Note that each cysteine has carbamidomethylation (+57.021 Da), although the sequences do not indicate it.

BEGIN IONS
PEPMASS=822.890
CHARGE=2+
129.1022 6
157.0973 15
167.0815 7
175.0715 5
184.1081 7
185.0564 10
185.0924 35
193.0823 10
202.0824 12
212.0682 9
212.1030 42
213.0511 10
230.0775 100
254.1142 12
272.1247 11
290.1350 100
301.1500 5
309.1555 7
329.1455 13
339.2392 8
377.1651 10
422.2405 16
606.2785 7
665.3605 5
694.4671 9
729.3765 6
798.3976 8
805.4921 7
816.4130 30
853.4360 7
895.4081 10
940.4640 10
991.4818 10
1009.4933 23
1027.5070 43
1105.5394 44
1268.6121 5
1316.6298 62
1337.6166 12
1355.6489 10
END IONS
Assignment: DNVPNPIKDSTSSPSS - high
Mods: none
Theoretical neutral mass: 1643.7639 Da
Matched intensity: 74%
Source protein: Mitochondrial pyruvate carrier (BJF96_g8777, A0A2J8CPM0)
Location: 175-190
Organism: Verticillium dahliae
Fragment assignments:
m/z 193.0823: y2 +SS
m/z 290.1350: y3 +P
m/z 377.1651: y4 +S
m/z 895.4081: y9
m/z 1105.5394: y11 +PI
m/z 1316.6298: y13 +PN
m/z 230.0775: b2 +DN
m/z 329.1455: b3 +V
m/z 1268.6121: b12
m/z 1355.6489: b13 +S
m/z 175.0715: y2-H2O
m/z 272.1247: y3-H2O
m/z 212.0682: b2-H2O
m/z 213.0511: b2-NH3
m/z 202.0824: a2
m/z 301.1500: a3
m/z 157.0973: SP-CO internal
m/z 167.0815: SP-H2O internal
m/z 184.1081: PN-CO internal
m/z 185.0924: SP internal
m/z 212.1030: PN internal
m/z 309.1555: PNP internal
m/z 339.2392: PIK internal
m/z 422.2405: PNPI internal
m/z 665.3605: PNPIKD internal

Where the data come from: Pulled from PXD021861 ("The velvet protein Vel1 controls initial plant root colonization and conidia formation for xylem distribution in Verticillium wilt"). In terms of species, the sample is from Verticillium dahliae JR2. Conditions of this sample: strain: JR2; material: mycelium; medium: potato dextrose medium; time: 72 h growth; extract: GFP-Trap affinity pull-down. Proteins were proteolysed with trypsin. The mass spectrometer used for acquisition was Q Exactive HF. Where isotope peaks gave a fragment's charge, it was converted to its singly charged m/z.